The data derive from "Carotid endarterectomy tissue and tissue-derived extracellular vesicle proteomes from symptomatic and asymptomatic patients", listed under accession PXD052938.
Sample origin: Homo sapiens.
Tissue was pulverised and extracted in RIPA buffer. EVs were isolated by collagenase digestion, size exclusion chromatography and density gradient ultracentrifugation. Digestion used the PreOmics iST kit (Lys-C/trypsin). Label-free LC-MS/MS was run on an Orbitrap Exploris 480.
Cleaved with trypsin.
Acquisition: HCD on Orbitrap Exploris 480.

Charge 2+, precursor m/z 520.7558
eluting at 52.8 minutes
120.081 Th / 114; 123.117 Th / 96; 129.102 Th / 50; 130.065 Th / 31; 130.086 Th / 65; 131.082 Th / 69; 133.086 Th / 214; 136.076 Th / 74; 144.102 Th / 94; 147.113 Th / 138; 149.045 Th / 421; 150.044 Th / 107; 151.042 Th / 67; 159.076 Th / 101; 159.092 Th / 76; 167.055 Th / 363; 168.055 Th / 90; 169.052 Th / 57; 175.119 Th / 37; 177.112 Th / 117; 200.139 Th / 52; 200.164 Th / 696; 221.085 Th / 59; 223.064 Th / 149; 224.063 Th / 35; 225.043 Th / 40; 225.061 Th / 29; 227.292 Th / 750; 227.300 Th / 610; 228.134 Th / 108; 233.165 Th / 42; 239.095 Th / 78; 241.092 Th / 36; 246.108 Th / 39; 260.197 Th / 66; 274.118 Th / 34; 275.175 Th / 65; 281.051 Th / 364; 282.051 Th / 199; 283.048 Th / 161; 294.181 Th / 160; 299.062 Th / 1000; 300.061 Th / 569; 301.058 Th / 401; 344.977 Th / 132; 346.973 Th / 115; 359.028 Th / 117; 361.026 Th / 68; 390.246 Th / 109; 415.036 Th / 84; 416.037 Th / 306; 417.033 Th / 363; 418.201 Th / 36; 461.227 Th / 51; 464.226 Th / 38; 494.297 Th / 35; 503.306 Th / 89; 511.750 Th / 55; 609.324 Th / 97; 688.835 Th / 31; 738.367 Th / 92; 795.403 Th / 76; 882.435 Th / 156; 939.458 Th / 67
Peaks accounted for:
mz,ion
147.113,y1 +K
260.197,y2 +L
494.297,y4 +SF
609.324,y5 +D
795.403,y6 +W
882.435,y7 +S
939.458,y8 +G
159.076,b2 +TG
246.108,b3 +S
129.102,y1-H2O
130.086,y1-NH3
461.227,y8-H2O++
131.082,a2
511.750,prec-H2O++
120.081,imm(F)
159.092,imm(W)
Best match: TGSWDSFLK, probability 90%
Molecular formula: C48H69N11O15
Error: -0.4 ppm
Share of listed intensity explained: 12%
Bond coverage: 7 of 8
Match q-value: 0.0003
Specificity: one end was not made by the enzyme
Order taken from the database: S6-F7